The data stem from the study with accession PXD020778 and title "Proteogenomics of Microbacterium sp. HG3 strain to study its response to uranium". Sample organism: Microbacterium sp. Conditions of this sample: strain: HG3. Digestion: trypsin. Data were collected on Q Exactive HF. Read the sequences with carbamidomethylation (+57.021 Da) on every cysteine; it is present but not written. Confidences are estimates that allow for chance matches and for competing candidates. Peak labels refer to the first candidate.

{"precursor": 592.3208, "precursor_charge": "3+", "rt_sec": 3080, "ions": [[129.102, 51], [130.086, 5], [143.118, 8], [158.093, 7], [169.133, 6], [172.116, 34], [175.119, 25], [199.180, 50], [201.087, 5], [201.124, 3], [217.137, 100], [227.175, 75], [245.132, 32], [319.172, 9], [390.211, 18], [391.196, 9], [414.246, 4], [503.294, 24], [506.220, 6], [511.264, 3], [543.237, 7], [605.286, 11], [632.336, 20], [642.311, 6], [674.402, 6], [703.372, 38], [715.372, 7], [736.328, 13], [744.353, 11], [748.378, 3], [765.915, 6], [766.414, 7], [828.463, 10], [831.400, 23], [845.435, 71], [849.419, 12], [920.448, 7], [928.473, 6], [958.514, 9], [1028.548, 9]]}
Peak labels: 217.137 a2; 703.372 y7; 245.132 b2; 175.119 y1; 503.294 y5; 831.400 b7; 632.336 y6; 390.211 y4; 319.172 y3; 766.414 y14^2 iso1; 158.093 y1-NH3; 765.915 y14^2
Shortlist:
1. MLLSDRDIKAELASGR (0.99)
Modifications: none | Elemental formula: C74H131N23O25S | Calculated mass: 1773.9407 Da | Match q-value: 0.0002 | Stretches of unproven order: M1-L2, L3-D7, I8-K9, S14-G15
Probably co-isolated: ISGKDDQIALMVDSER, charge 3, m/z 592.96; its peaks: 201.124 b2; 391.196 y3; 506.220 y4; 605.286 y5; 736.328 y6; 744.353 b7; 849.419 y7; 920.448 y8; 928.473 b9